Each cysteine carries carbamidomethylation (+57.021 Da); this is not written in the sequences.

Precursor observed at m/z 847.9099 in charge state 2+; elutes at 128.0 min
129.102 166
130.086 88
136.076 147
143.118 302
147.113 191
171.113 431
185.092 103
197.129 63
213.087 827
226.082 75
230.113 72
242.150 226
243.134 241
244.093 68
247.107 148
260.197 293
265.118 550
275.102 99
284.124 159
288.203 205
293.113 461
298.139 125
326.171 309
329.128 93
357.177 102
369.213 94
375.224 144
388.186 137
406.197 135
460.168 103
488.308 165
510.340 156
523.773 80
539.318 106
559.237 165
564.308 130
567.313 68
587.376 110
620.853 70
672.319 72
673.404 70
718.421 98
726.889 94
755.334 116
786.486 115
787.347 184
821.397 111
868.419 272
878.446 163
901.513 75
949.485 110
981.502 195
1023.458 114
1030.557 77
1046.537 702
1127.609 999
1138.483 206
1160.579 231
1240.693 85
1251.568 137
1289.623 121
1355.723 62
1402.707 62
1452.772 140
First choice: EYLENPACMVLDLK, high
Mods: only the fixed ones | Chemical formula: C74H119N17O24S2 | Monoisotopic mass: 1693.8055 Da | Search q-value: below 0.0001 | Order taken from the database: E1-Y2
Marked peaks:
129.102 166 y1-H2O
130.086 88 y1-NH3
136.076 147 immonium Y
143.118 302 unassigned
147.113 191 y1
171.113 431 unassigned
185.092 103 unassigned
197.129 63 unassigned
213.087 827 unassigned
226.082 75 unassigned
230.113 72 unassigned
242.150 226 unassigned
243.134 241 unassigned
244.093 68 unassigned
247.107 148 unassigned
260.197 293 y2
265.118 550 a2
275.102 99 b2-H2O
284.124 159 unassigned
288.203 205 unassigned
293.113 461 b2
298.139 125 unassigned
326.171 309 unassigned
329.128 93 internal PAC
357.177 102 internal LEN
369.213 94 unassigned
375.224 144 y3
388.186 137 b3-H2O
406.197 135 b3
460.168 103 internal PACM
488.308 165 y4
510.340 156 unassigned
523.773 80 y9(2+)
539.318 106 unassigned
559.237 165 internal PACMV
564.308 130 unassigned
567.313 68 unassigned
587.376 110 y5
620.853 70 unassigned
672.319 72 unassigned
673.404 70 unassigned
718.421 98 y6
726.889 94 unassigned
755.334 116 unassigned
786.486 115 unassigned
787.347 184 unassigned
821.397 111 unassigned
868.419 272 unassigned
878.446 163 y7
901.513 75 unassigned
949.485 110 y8
981.502 195 unassigned
1023.458 114 unassigned
1030.557 77 unassigned
1046.537 702 y9
1127.609 999 unassigned
1138.483 206 unassigned
1160.579 231 y10
1240.693 85 unassigned
1251.568 137 unassigned
1289.623 121 y11
1355.723 62 unassigned
1402.707 62 y12
1452.772 140 unassigned
Likely co-fragmented peptide: DSLQIDSDWTMDIR (2+), giving y2 288.203, b6 672.319, y6 821.397, y8 1023.458, y9 1138.483, y10 1251.568

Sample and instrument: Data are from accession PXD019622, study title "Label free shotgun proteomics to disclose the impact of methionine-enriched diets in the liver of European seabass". Sampled organism(s): Dicentrarchus labrax. Sample details: material: liver; time: 85 days of feeding. enzyme=trypsin. Mass spectrometer: Q Exactive.